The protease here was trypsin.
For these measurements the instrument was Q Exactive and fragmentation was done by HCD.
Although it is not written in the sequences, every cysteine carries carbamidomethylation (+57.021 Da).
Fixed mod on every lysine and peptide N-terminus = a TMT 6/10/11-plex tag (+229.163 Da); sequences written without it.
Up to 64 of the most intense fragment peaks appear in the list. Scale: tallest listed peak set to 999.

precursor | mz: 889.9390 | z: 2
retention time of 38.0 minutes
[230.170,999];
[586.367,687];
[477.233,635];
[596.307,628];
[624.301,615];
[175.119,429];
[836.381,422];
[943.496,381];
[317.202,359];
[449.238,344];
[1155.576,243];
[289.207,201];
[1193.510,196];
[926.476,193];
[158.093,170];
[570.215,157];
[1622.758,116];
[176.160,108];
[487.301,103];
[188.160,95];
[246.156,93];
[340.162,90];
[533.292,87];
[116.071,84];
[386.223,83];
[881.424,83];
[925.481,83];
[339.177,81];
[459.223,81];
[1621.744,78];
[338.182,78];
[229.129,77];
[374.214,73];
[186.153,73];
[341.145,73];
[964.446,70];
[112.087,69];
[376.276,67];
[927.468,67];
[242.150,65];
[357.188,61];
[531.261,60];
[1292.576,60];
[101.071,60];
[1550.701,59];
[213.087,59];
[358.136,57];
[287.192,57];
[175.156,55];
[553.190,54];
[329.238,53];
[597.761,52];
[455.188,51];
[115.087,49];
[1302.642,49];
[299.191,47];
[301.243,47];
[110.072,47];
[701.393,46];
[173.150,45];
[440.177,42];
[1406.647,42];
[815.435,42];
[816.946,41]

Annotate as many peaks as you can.
- 175.119: y1 +R
- 246.156: y2 +A
- 374.214: y3 +Q
- 487.301: y4 +I
- 586.367: y5 +V
- 701.393: y6 +D
- 815.435: y7 +N
- 943.496: y8 +Q
- 1155.576: y10 +PD
- 1302.642: y11 +F
- 317.202: b1 +S
- 477.233: b2 +C
- 624.301: b3 +F
- 836.381: b5 +PD
- 964.446: b6 +Q
- 1193.510: b8 +ND
- 1292.576: b9 +V
- 158.093: y1-NH3
- 229.129: y2-NH3
- 357.188: y3-NH3
- 925.481: y8-H2O
- 926.476: y8-NH3
- 459.223: b2-H2O
- 289.207: a1
- 449.238: a2
- 596.307: a3
- 881.424: prec-NH3 2+
- 213.087: int. PD
- 242.150: int. IQ
- 341.145: int. PDQ
- 358.136: int. DQN
- 455.188: int. PDQN
- 570.215: int. PDQND
- 101.071: imm. Q
- 112.087: imm. R-NH3
- 230.170: intact tag

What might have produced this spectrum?
SCFPDQNDVIQAR
Probability correct: 99%

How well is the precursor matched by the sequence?
Theoretical m/z 889.9383; mass error +0.8 ppm.

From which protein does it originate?
Nebulin (Neb, A0A571BF58), residues 4571 to 4583.